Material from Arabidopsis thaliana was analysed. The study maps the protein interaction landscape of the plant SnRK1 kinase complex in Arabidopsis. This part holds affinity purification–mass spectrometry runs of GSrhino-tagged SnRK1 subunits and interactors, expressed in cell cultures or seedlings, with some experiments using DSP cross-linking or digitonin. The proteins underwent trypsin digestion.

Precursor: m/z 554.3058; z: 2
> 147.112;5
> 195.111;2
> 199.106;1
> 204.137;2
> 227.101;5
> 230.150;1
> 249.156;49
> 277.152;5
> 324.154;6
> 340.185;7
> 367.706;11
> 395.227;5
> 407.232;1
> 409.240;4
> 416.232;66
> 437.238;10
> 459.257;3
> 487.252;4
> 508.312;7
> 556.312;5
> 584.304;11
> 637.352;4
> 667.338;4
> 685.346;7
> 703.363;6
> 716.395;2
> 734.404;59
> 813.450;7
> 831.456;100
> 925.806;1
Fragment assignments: y1 at 147.112, internal-PP at 195.111, internal-PE-CO at 199.106, internal-PE at 227.101, y2-H2O at 230.150, a2 at 249.156, b2 at 277.152, internal-PPE at 324.154, internal-PEL at 340.185, y6^2+ at 367.706, y3 at 395.227, y7^2+ at 416.232, internal-IPPE at 437.238, internal-PELF at 487.252, y4 at 508.312, internal-PPELF at 584.304, y5 at 637.352, y6-H2O at 716.395, y6 at 734.404, y7-H2O at 813.450, y7 at 831.456
Candidate: YIPPELFTK [confident]
PTMs: none
Calculated monoisotopic mass: 1106.6012 Da
Precursor mass error: -3.7 ppm
Matched intensity: 92%
Backbone bonds with an ion: 6 of 8
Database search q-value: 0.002
Taxon: Arabidopsis thaliana
Order taken from the database: Y1-I2, F7-T8